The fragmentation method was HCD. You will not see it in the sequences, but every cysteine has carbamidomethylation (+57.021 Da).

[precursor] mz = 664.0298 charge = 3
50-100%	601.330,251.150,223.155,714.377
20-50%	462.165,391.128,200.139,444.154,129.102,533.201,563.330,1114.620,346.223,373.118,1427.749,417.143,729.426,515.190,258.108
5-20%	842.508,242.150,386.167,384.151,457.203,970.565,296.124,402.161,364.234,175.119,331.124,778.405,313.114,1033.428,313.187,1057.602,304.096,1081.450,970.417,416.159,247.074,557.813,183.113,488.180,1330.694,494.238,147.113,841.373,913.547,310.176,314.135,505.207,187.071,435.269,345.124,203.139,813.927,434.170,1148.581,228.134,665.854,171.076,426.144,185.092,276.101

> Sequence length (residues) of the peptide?
Number of residues: 20.

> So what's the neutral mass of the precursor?
1989.068 Da, i.e. (m/z − 1.00728) × 3.

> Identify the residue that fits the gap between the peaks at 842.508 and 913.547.
The spacing comes out at 71.039. That corresponds to alanine (A), residue mass 71.037.

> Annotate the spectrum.
y1: 175.119
y5: 601.330
y6: 729.426
y7: 842.508
y8: 913.547
y9: 970.565
y10: 1057.602
y11: 1114.620
y11(2+): 557.813
y13: 1330.694
y13(2+): 665.854
y14: 1427.749
y14(2+): 714.377
y16(2+): 778.405
y17(2+): 813.927
b2: 251.150
b3: 364.234
b4: 435.269
b6: 563.330
b3-H2O: 346.223
a2: 223.155
PS internal: 185.092
EG internal: 187.071
IAG internal: 242.150
PSE-H2O internal: 296.124
IAGA internal: 313.187
PSE internal: 314.135
EGSG internal: 331.124

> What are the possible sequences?
1) HLIAGAPSEGSGALKPELSR: 0.99